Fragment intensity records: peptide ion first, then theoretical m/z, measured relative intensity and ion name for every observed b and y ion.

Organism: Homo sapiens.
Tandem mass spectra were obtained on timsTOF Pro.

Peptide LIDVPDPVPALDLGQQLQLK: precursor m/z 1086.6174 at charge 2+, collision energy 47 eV
  227.175;320 <b2>
  342.202;999 <b3>
  388.255;268 <y3>
  441.271;296 <b4>
  538.324;115 <b5>
  629.398;315 <y5>
  653.350;291 <b6>
  750.403;48 <b7>
  757.457;153 <y6>
  814.478;210 <y7>
  849.472;244 <b8>
  927.562;201 <y8>
  1017.562;186 <b10>
  1042.589;363 <y9>
  1130.646;354 <b11>
  1155.673;239 <y10>
  1226.710;182 <y11>
  1323.763;220 <y12>
  1358.757;100 <b13>
  1415.778;57 <b14>
  1519.884;196 <y14>

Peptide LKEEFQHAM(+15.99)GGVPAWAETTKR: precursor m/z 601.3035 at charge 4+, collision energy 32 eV
  242.186;161 <b2>
  303.214;276 <y2>
  317.680;314 <y5^2>
  353.198;240 <y6^2>
  371.229;263 <b3>
  404.262;322 <y3>
  446.238;217 <y7^2>
  456.732;243 <b7^2>
  481.756;59 <y8^2>
  492.251;294 <b8^2>
  500.271;130 <b4>
  505.309;368 <y4>
  530.283;128 <y9^2>
  565.769;258 <b9^2>
  594.279;123 <b10^2>
  622.790;245 <b11^2>
  634.352;736 <y5>
  636.838;140 <y12^2>
  647.340;204 <b5>
  672.324;245 <b12^2>
  705.389;999 <y6>
  710.356;179 <y13^2>
  756.369;181 <b14^2>
  775.398;153 <b6>
  878.433;130 <y16^2>
  891.468;125 <y7>
  912.457;115 <b7>
  949.449;107 <b17^2>
  962.505;110 <y8>
  983.495;97 <b8>
  1016.489;220 <y18^2>
  1059.558;135 <y9>
  1158.627;171 <y10>
  1343.641;118 <b12>

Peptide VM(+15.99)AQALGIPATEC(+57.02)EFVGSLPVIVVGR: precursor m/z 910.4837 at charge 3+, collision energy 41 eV
  318.148;408 <b3>
  331.209;599 <y3>
  430.277;261 <y4>
  446.207;460 <b4>
  517.244;87 <b5>
  630.328;643 <b6>
  687.349;348 <b7>
  739.482;999 <y7>
  800.433;504 <b8>
  852.567;608 <y8>
  939.599;200 <y9>
  965.509;860 <y18^2>
  996.620;504 <y10>
  1095.688;191 <y11>

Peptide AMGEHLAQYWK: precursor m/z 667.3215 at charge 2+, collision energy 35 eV
  260.106;638 <b3>
  333.192;999 <y2>
  389.149;457 <b4>
  496.255;904 <y3>
  526.208;504 <b5>
  624.314;352 <y4>
  639.292;970 <b6>
  695.351;580 <y5>
  710.329;599 <b7>
  808.435;542 <y6>
  838.388;714 <b8>
  945.494;704 <y7>
  1001.451;761 <b9>
  1131.558;105 <y9>
  1187.530;105 <b10>

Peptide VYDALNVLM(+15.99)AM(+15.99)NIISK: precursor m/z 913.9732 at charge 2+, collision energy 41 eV
  234.145;205 <y2>
  263.139;271 <b2>
  347.229;353 <y3>
  378.166;999 <b3>
  449.203;287 <b4>
  460.313;236 <y4>
  562.287;261 <b5>
  574.356;364 <y5>
  676.330;589 <b6>
  721.391;261 <y6>
  775.398;225 <b7>
  792.428;522 <y7>
  888.483;400 <b8>
  939.464;256 <y8>
  1035.518;210 <b9>
  1052.548;220 <y9>
  1106.555;205 <b10>
  1151.616;246 <y10>
  1265.659;318 <y11>
  1367.633;174 <b12>
  1378.743;108 <y12>
  1449.780;312 <y13>
  1593.802;123 <b14>

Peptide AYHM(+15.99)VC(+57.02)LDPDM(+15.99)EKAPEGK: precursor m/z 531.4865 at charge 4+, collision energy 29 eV
  235.108;175 <b2>
  333.177;247 <y3>
  372.167;816 <b3>
  430.230;426 <y4>
  453.223;330 <y8^2>
  501.267;529 <y5>
  503.710;255 <b8^2>
  510.737;382 <y9^2>
  519.202;334 <b4>
  559.263;999 <y10^2>
  616.777;314 <y11^2>
  618.270;581 <b5>
  629.362;287 <y6>
  753.334;88 <y13^2>
  758.404;215 <y7>
  778.301;179 <b6>
  891.385;44 <b7>
  905.440;84 <y8>
  1006.412;52 <b8>
  1020.467;80 <y9>

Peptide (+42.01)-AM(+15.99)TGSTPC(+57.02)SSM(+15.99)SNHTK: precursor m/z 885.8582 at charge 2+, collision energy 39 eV
  261.090;344 <b2>
  362.138;452 <b3>
  385.219;364 <y3>
  419.159;999 <b4>
  506.192;351 <b5>
  586.294;283 <y5>
  607.239;283 <b6>
  733.330;81 <y6>
  820.362;344 <y7>
  907.394;196 <y8>
  951.355;486 <b9>
  1067.424;351 <y9>
  1164.477;385 <y10>
  1265.525;317 <y11>
  1352.557;95 <y12>
  1409.578;74 <y13>
  1510.626;351 <y14>